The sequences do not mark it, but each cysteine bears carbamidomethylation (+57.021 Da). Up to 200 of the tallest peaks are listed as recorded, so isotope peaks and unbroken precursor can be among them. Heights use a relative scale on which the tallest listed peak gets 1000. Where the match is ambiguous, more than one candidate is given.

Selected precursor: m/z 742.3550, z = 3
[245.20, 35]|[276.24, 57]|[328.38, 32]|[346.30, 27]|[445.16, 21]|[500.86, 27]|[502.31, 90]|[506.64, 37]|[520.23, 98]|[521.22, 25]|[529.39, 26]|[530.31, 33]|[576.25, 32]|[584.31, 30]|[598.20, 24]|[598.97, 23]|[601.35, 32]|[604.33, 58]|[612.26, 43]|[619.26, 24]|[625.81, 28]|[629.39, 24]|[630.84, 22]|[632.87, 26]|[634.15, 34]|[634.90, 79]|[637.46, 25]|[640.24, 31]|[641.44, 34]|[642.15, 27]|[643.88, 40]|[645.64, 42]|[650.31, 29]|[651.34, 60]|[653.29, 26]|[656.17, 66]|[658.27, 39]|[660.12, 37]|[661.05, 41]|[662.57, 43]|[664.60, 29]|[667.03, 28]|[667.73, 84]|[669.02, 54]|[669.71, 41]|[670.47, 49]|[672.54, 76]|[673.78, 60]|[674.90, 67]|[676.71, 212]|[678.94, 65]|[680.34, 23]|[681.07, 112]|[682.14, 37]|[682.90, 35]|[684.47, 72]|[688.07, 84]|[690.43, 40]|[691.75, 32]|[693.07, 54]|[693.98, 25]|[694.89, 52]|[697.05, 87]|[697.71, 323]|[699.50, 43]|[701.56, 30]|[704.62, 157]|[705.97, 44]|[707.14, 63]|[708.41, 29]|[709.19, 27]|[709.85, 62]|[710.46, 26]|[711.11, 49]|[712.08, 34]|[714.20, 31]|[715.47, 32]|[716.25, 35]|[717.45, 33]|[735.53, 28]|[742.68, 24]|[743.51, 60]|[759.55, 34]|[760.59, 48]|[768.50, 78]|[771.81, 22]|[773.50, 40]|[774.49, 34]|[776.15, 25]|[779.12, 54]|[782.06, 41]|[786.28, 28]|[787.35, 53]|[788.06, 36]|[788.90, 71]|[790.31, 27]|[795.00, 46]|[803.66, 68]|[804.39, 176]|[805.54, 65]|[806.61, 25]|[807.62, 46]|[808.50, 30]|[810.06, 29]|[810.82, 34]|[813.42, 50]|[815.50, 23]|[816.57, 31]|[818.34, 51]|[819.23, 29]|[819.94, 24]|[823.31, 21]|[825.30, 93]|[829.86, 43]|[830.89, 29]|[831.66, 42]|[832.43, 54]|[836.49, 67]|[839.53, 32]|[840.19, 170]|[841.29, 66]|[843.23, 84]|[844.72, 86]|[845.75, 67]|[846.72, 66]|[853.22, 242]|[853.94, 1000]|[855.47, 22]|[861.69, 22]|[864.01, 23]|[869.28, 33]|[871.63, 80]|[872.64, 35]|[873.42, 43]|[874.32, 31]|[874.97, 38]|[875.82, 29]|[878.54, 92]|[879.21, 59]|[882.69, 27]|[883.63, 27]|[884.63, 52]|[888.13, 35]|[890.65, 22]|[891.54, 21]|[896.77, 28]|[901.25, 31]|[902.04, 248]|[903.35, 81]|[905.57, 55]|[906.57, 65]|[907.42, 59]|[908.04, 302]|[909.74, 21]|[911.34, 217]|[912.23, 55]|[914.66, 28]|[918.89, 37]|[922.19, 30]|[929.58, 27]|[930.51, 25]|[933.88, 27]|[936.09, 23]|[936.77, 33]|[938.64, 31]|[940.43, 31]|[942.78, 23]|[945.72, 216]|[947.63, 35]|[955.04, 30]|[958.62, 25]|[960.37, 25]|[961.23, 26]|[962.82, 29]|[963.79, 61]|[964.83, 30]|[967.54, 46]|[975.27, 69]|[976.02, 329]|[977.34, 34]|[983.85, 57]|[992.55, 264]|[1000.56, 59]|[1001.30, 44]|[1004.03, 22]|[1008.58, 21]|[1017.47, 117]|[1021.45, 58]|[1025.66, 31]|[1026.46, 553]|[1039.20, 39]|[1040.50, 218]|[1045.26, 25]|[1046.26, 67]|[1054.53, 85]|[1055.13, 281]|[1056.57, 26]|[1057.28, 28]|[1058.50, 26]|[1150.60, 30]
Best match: DTAKIEESFEQEKAVDETGV [firm]
Theoretical neutral mass: 2224.0383 Da
Mass error: +2.2 ppm
Explained intensity: 17%
Backbone bonds with an ion: 9 of 19
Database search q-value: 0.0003
Protein: Nascent polypeptide-associated complex subunit alpha (egd2, P87147)
Order not fixed by the main ion series: D1-E7, E10-E12, K13-A14, E17-T18
Fragment assignments: 520.23: y5, 619.26: y6, 676.71: y12^2, 787.35: b7, 1021.45: b9, 704.62: b12^2, 853.22: b15^2, 911.34: b16^2, 1026.46: b18^2, 1054.53: b19^2, 902.04: b16-H2O^2, 502.31: y5-H2O or b9-H2O^2, 1017.47: b18-NH3^2 or b18-H2O^2, 521.22: y5 iso1

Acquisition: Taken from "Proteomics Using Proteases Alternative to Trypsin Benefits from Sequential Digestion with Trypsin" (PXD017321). Organism: Schizosaccharomyces pombe OY26. The sample: strain: oy26; material: whole cell lysate; extract: in-gel digest with AspN. The digesting enzyme was Asp-N. Instrument: LTQ Orbitrap Elite; fragmentation: CID. Expect fragment mass errors of up to 0.5 m/z.